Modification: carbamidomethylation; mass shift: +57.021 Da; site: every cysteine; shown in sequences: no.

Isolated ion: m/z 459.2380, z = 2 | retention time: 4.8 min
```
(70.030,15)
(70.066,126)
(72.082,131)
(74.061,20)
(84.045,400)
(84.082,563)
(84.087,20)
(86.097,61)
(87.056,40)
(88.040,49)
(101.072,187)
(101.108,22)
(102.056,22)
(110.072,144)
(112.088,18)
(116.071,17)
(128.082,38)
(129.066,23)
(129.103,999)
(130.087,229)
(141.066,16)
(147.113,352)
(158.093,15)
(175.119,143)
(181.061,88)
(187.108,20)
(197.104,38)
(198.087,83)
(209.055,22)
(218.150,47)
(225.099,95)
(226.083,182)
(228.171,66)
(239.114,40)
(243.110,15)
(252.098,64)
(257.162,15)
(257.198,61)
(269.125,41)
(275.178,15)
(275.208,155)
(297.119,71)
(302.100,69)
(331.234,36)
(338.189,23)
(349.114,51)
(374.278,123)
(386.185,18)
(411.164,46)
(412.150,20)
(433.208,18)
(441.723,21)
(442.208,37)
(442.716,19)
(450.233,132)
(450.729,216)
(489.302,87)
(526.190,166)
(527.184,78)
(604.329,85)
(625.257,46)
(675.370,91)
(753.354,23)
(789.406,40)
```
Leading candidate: QNADDVKK [99%]
Calculated monoisotopic mass: 916.4614 Da
Mass error: +0.0 ppm
Share of listed intensity explained: 79%
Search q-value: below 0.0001
From protein: Laminin subunit beta-1 (Lamb1, P02469)
Precursor neutral mass: 916.461 Da
Ions assigned:
```
(70.030,15) = n/a
(70.066,126) = n/a
(72.082,131) = V immonium
(74.061,20) = n/a
(84.045,400) = Q-NH3 immonium
(84.082,563) = K-NH3 immonium
(84.087,20) = n/a
(86.097,61) = n/a
(87.056,40) = N immonium
(88.040,49) = D immonium
(101.072,187) = a1
(101.108,22) = K immonium
(102.056,22) = n/a
(110.072,144) = n/a
(112.088,18) = n/a
(116.071,17) = n/a
(128.082,38) = n/a
(129.066,23) = n/a
(129.103,999) = y1-H2O
(130.087,229) = y1-NH3
(141.066,16) = n/a
(147.113,352) = y1
(158.093,15) = n/a
(175.119,143) = n/a
(181.061,88) = n/a
(187.108,20) = n/a
(197.104,38) = n/a
(198.087,83) = n/a
(209.055,22) = n/a
(218.150,47) = n/a
(225.099,95) = b2-H2O
(226.083,182) = b2-NH3
(228.171,66) = internal VK
(239.114,40) = n/a
(243.110,15) = b2
(252.098,64) = n/a
(257.162,15) = n/a
(257.198,61) = y2-H2O
(269.125,41) = n/a
(275.178,15) = n/a
(275.208,155) = y2
(297.119,71) = b3-NH3
(302.100,69) = internal ADD
(331.234,36) = n/a
(338.189,23) = y6^2+
(349.114,51) = n/a
(374.278,123) = y3
(386.185,18) = b7^2+
(411.164,46) = b4-H2O
(412.150,20) = b4-NH3
(433.208,18) = n/a
(441.723,21) = n/a
(442.208,37) = n/a
(442.716,19) = n/a
(450.233,132) = parent-H2O^2+
(450.729,216) = parent-NH3^2+
(489.302,87) = y4
(526.190,166) = b5-H2O
(527.184,78) = b5-NH3
(604.329,85) = y5
(625.257,46) = b6-H2O
(675.370,91) = y6
(753.354,23) = b7-H2O
(789.406,40) = y7
```

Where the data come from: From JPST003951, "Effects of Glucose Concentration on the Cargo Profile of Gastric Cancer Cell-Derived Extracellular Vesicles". Sample origin: Mus musculus. Experimental condition: strain: GAN-KP gastric cancer cells; material: extracellular vesicles from conditioned medium. Enzyme used for proteolysis: trypsin. Instrument of acquisition: Q Exactive.